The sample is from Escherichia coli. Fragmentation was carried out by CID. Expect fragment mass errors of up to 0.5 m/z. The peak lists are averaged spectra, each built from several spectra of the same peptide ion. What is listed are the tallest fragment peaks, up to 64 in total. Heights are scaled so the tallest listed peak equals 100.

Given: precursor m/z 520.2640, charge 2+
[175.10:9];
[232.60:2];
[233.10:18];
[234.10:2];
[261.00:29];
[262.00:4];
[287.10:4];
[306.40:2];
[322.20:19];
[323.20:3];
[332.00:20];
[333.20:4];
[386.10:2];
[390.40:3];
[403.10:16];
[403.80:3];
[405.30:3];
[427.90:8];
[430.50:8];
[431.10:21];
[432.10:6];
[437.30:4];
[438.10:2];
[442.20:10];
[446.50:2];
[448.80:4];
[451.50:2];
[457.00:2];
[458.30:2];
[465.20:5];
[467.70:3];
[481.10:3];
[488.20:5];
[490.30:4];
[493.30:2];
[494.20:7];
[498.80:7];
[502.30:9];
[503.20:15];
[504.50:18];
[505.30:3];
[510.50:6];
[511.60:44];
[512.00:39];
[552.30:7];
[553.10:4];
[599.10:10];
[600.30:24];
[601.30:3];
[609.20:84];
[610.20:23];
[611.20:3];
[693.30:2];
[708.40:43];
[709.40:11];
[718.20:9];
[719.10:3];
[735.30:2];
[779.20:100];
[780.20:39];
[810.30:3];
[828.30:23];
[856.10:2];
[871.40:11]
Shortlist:
1. FLAVGDDFR (confidence 0.99)
Mods: none | Chemical formula: C48H70N12O14 | Calculated mass: 1038.5134 Da | Protein: Bifunctional riboflavin kinase/FMN adenylyltransferase (ribF, P0AG40) | Position in protein: 120-128 | Residues the ladder does not order: F1-L2
Fragment annotation:
175.10 → y1
233.10 → a2
261.00 → b2
322.20 → y2
332.00 → b3
403.10 → a4
431.10 → b4
432.10 → b4 isotope
488.20 → b5
511.60 → precursor-18^2
512.00 → precursor-17^2
609.20 → y5
610.20 → y5 isotope
708.40 → y6
709.40 → y6 isotope
718.20 → b7
719.10 → b7 isotope
779.20 → y7
780.20 → y7 isotope